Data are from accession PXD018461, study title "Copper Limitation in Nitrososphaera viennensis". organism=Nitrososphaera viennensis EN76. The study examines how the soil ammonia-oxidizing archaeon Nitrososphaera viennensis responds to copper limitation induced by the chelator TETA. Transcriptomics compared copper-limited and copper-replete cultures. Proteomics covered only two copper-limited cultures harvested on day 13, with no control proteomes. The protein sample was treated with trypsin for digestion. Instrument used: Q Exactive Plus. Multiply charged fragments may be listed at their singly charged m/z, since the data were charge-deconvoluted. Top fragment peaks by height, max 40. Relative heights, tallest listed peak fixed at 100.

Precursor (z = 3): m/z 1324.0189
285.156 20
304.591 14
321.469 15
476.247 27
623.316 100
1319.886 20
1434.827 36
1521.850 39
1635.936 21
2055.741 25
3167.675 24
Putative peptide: GVAGIESLSKELEGQC[Carbamidomethyl]ALMFTNISPFKLNLVFSQNK [toss-up]
Precursor neutral mass: 3969.035 Da
Peak identities: [(623.316, "y5"), (1521.850, "y13"), (1434.827, "y12"), (476.247, "y4"), (285.156, "b4")]